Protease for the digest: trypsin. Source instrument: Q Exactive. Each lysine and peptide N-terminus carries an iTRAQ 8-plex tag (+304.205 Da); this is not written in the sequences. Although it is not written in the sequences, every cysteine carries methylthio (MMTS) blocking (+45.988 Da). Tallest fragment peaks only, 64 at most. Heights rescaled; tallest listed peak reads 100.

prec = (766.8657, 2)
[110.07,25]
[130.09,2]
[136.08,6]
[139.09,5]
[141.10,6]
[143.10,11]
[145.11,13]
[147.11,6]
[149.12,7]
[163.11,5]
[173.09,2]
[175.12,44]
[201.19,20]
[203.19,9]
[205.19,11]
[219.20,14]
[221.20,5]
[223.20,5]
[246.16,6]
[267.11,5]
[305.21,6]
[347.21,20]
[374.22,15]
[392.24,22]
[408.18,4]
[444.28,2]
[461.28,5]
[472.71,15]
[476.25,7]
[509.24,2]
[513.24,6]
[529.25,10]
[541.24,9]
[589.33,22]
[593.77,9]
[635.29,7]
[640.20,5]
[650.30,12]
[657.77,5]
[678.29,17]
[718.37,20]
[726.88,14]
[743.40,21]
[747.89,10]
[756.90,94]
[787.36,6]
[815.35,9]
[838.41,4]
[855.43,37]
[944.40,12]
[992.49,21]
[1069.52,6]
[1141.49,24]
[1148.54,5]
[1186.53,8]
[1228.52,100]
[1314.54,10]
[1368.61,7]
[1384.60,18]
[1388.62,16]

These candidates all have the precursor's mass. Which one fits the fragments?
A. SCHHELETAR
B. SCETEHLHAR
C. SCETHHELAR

The peptide is SCHHELETAR (A). b and y ions matched to peaks: 18 for A, 6 for B and 6 for C.

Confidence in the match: near certain
Interpreted peaks:
- 110.07: immonium H
- 175.12: y1
- 246.16: y2
- 267.11: HE internal
- 305.21: cleaved tag
- 347.21: y3
- 392.24: b1
- 472.71: b5^2
- 476.25: y4
- 509.24: HELE internal
- 513.24: a2
- 529.25: b6^2
- 541.24: b2
- 589.33: y5
- 593.77: b7^2
- 635.29: b8-H2O^2
- 650.30: a3
- 678.29: b3
- 718.37: y6
- 787.36: a4
- 815.35: b4
- 838.41: y7-NH3
- 855.43: y7
- 944.40: b5
- 992.49: y8
- 1141.49: y9
- 1186.53: b7